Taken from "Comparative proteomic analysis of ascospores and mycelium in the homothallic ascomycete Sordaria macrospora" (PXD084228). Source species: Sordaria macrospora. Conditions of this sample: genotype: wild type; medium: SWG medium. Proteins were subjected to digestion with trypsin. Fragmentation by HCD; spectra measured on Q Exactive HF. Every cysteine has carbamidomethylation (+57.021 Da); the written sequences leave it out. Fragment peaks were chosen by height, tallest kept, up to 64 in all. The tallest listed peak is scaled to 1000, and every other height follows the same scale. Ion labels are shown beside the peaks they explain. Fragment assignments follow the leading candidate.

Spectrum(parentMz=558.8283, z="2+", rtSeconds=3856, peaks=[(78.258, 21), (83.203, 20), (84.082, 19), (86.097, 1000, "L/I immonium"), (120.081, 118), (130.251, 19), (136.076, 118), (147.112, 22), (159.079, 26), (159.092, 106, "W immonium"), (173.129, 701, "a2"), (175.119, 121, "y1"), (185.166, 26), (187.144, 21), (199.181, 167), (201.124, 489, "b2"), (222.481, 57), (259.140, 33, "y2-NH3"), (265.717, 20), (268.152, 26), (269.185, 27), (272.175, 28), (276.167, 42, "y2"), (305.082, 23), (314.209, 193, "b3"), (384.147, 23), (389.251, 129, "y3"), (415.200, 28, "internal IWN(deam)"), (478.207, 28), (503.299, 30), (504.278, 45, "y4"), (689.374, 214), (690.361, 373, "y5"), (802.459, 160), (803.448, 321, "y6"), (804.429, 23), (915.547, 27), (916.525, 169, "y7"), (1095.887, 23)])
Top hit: SLIIWN(deam)LTR - firm
Modifications: deamidation on N6 | Elemental formula: C52H85N13O14 | Calculated monoisotopic mass: 1115.6339 Da | Mass error: +7.3 ppm | Intensity explained: 74% | Bonds covered: 7 of 8 | Taxon: Sordaria macrospora | Order not shown by the fragments: S1-L2